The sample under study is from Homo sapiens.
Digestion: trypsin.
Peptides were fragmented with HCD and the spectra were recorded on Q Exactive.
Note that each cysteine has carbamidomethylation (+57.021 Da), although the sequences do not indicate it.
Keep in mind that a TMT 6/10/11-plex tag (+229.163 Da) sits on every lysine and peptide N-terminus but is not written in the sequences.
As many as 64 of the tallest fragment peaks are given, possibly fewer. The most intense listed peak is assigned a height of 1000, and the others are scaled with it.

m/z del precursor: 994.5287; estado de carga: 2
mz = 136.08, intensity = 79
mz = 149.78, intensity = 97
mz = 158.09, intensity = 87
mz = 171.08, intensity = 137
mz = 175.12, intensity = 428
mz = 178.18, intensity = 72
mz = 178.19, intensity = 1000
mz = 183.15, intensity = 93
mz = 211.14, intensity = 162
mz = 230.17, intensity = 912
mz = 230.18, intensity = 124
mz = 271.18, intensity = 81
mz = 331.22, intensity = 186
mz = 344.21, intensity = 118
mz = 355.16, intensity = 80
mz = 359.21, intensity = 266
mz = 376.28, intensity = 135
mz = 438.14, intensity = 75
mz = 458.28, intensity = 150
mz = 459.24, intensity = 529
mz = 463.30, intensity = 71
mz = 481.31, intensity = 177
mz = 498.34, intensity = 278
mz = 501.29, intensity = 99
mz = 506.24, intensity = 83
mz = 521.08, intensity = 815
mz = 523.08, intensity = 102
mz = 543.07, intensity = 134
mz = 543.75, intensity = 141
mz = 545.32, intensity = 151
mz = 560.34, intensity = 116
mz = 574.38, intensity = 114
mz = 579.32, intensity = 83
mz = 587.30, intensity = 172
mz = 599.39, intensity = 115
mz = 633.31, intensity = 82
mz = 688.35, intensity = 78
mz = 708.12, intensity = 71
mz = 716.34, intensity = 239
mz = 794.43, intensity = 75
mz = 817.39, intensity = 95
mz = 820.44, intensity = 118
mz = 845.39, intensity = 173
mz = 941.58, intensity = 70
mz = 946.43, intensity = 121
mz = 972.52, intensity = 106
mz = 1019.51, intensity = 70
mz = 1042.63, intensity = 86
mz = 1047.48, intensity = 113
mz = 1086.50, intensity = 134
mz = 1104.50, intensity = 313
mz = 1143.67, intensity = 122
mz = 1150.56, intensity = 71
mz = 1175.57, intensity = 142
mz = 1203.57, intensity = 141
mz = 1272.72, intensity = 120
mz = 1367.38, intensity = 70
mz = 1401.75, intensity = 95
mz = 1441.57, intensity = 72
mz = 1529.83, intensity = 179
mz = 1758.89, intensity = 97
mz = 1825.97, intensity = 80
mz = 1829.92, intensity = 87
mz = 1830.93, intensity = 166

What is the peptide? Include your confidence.
1. NDQEETTGVVSTPLIR, 0.99

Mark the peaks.
y1-17 at 158.09; y1 at 175.12; cleaved tag at 230.17; y2-17 at 271.18; b1 at 344.21; b2 at 459.24; y4-17 at 481.31; y4 at 498.34; b3 at 587.30; y5 at 599.39; a4 at 688.35; b4 at 716.34; a5 at 817.39; b5 at 845.39; y9 at 941.58; b6 at 946.43; y10 at 1042.63; b7 at 1047.48; b8-18 at 1086.50; b8 at 1104.50; y11 at 1143.67; a9 at 1175.57; b9 at 1203.57; y12 at 1272.72; y13 at 1401.75; y14 at 1529.83

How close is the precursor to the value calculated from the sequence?
Theoretical m/z = 994.5285, thus error = +0.2 ppm.